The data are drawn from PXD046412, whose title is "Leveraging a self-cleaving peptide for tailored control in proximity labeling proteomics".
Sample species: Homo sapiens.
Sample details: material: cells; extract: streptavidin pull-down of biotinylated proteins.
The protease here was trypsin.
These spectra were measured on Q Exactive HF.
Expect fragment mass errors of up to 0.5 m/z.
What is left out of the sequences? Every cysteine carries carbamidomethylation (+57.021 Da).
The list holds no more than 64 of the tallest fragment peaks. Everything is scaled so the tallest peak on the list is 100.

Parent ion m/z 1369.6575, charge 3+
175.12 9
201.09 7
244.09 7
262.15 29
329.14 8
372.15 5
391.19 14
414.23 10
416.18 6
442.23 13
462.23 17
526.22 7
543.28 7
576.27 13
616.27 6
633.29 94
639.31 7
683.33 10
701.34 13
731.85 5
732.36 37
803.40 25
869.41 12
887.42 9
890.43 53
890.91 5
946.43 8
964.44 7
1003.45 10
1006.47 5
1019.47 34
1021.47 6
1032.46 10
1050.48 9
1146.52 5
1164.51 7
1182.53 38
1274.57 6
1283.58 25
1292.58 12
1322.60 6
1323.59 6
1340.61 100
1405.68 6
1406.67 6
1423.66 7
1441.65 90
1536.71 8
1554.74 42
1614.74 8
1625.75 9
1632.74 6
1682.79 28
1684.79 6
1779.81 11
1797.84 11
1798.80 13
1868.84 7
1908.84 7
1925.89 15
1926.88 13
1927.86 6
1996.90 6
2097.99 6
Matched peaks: none made
Putative peptide: no reliable match
Measured neutral mass: 4105.951 Da